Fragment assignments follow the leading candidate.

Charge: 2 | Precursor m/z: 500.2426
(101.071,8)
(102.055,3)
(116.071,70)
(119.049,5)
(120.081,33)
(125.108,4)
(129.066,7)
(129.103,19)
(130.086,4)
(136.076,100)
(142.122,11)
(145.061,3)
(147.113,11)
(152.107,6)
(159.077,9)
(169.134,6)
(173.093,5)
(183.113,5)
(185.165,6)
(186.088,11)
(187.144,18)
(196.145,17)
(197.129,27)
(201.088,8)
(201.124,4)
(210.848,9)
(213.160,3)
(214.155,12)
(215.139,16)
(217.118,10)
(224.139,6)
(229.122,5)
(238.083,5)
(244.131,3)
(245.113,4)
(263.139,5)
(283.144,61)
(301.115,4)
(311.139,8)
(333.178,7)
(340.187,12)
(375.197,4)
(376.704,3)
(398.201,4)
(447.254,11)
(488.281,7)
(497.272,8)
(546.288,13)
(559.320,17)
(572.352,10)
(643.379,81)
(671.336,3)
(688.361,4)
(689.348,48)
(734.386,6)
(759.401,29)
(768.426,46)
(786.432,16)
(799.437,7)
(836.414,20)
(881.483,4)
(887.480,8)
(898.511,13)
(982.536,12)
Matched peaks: 147.113 = y1 +K; 333.178 = y3 +GE; 546.288 = y5 +VN; 689.348 = y6 +E[Methyl]; 836.414 = y7 +F; 311.139 = b2 +YF; 129.103 = y1-H2O; 130.086 = y1-NH3; 671.336 = y6-H2O; 283.144 = a2; 301.115 = NGE internal; 102.055 = imm. E; 120.081 = imm. F; 136.076 = imm. Y
Candidates:
  YFE[Methyl]VNGEK (0.90)
PTMs: methylation on E3 | Matched intensity: 35% | Taxon: Bacillus subtilis | Residues whose order the peaks leave open: V4-N5, G6-E7

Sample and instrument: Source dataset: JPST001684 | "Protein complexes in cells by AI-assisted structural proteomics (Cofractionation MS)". Biological source: Bacillus subtilis subsp. subtilis str. 168. Sample conditions: strain: 168. Protein digestion was performed with trypsin. The mass spectrometer used for acquisition was Q Exactive.